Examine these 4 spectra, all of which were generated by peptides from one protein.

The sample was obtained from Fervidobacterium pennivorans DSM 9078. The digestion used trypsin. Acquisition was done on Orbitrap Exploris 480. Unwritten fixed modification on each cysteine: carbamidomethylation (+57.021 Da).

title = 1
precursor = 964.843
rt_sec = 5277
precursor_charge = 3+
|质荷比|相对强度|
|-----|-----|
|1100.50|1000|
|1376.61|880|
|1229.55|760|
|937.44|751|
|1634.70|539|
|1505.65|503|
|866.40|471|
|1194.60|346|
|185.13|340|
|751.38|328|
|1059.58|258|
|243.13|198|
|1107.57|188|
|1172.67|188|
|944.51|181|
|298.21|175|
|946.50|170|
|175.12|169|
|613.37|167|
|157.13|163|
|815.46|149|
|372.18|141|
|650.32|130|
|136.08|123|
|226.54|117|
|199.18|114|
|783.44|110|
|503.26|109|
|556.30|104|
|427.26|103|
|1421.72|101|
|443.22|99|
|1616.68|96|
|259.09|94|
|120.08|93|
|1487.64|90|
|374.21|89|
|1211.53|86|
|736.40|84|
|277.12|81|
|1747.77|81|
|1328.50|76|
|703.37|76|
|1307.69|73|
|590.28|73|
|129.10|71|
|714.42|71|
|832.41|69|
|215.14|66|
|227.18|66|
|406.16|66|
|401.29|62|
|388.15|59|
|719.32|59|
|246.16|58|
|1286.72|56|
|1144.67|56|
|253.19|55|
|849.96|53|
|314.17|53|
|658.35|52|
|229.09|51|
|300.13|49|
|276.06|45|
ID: IARVEVDYLINNANLSYETTPDIIR
Estimated confidence: high
Peak identities:
- imm. Y, 136.08
- a2, 157.13
- y1, 175.12
- b2, 185.13
- internal NNA, 300.13
- y3, 401.29
- internal VEVD, 443.22
- y5, 613.37
- y6, 714.42
- b13++, 736.40
- b7, 783.44
- y7, 815.46
- b15++, 849.96
- y8, 944.51
- b8, 946.50
- b9, 1059.58
- y9, 1107.57
- a10, 1144.67
- b10, 1172.67
- y10, 1194.60
- b11, 1286.72
- y11, 1307.69
- y12, 1421.72

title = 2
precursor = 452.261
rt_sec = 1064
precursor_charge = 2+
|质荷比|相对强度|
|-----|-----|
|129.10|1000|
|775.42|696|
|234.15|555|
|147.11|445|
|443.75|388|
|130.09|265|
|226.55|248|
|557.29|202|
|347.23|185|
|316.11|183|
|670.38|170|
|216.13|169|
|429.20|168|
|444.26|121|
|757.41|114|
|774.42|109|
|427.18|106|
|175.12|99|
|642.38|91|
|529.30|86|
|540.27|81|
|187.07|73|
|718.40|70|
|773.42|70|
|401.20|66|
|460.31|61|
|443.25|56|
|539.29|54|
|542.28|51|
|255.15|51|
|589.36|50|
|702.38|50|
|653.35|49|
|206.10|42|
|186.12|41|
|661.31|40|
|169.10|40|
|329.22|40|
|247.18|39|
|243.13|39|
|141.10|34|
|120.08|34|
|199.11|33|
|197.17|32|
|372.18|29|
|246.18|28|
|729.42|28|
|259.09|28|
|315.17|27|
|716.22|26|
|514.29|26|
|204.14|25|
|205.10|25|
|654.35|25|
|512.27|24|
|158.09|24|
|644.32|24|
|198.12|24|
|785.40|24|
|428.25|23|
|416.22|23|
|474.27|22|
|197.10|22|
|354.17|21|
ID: KGEEILSK
Estimated confidence: high
Peak identities:
- y1-H2O, 129.10
- y1-NH3, 130.09
- y1, 147.11
- b2-NH3, 169.10
- b2, 186.12
- internal GE, 187.07
- y2-H2O, 216.13
- y2, 234.15
- internal EI, 243.13
- internal EE, 259.09
- b3, 315.17
- internal GEE, 316.11
- y3-H2O, 329.22
- y3, 347.23
- internal EEI-H2O, 354.17
- internal EEI, 372.18
- b4-NH3, 427.18
- internal GEEI, 429.20
- internal EILS, 443.25
- precursor-NH3++, 443.75
- y4, 460.31
- b5-H2O, 539.29
- b5-NH3, 540.27
- b5, 557.29
- y5, 589.36
- a6, 642.38
- b6-NH3, 653.35
- b6, 670.38
- y6, 718.40
- a7, 729.42
- b7, 757.41
- y7, 775.42

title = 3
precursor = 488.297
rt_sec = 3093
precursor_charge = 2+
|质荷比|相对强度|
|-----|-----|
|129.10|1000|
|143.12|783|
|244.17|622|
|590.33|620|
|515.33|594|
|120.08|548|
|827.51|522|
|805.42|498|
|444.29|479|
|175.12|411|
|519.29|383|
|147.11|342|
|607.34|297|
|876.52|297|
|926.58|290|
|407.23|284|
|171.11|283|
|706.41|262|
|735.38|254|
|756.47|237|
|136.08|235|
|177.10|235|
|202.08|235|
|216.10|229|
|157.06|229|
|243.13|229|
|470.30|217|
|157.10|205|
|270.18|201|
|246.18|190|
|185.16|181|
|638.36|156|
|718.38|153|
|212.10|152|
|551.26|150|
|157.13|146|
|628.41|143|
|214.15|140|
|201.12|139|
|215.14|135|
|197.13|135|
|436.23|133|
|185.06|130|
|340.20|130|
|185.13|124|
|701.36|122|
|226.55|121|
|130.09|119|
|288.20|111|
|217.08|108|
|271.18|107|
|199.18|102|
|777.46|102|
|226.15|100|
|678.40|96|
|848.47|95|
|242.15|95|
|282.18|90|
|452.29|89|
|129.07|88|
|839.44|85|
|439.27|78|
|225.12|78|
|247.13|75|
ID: VGLVTVYPK
Estimated confidence: high
Peak identities:
- a2, 129.10
- y1-NH3, 130.09
- imm. Y, 136.08
- y1, 147.11
- b2, 157.10
- y2-H2O, 226.15
- y2, 244.17
- b3, 270.18
- y3, 407.23
- b5-H2O, 452.29
- y5, 607.34
- y6, 706.41
- y8, 876.52

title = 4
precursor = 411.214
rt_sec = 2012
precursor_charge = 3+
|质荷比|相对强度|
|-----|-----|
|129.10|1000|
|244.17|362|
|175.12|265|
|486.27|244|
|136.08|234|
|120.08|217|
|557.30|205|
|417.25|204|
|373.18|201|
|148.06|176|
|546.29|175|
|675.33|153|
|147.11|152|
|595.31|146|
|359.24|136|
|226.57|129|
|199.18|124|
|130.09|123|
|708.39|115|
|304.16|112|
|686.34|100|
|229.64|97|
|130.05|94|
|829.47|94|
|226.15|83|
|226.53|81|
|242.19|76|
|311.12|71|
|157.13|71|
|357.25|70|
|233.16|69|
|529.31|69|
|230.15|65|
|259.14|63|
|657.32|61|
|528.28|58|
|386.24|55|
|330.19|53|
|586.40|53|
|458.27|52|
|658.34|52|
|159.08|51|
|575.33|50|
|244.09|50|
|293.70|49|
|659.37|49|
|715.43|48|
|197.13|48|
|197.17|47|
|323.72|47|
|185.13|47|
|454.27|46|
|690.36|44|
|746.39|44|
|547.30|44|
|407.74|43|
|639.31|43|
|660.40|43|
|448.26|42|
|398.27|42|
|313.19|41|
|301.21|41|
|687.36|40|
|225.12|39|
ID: TRDIAEELER
Estimated confidence: high
Peak identities:
- y1, 175.12
- y2, 304.16
- b3, 373.18
- y3, 417.25
- a4, 458.27
- b4, 486.27
- y4-H2O, 528.28
- a5, 529.31
- y4, 546.29
- b5, 557.30
- y5-H2O, 657.32
- y5, 675.33
- b6, 686.34

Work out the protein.
Cobalamin biosynthesis protein CobQ (Ferpe_0347, H9UAE5).

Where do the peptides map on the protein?
TRDIAEELER (47-56), VGLVTVYPK (57-65), IARVEVDYLINNANLSYETTPDIIR (144-168), KGEEILSK (169-176).

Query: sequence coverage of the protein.
52 of its 214 residues (24%).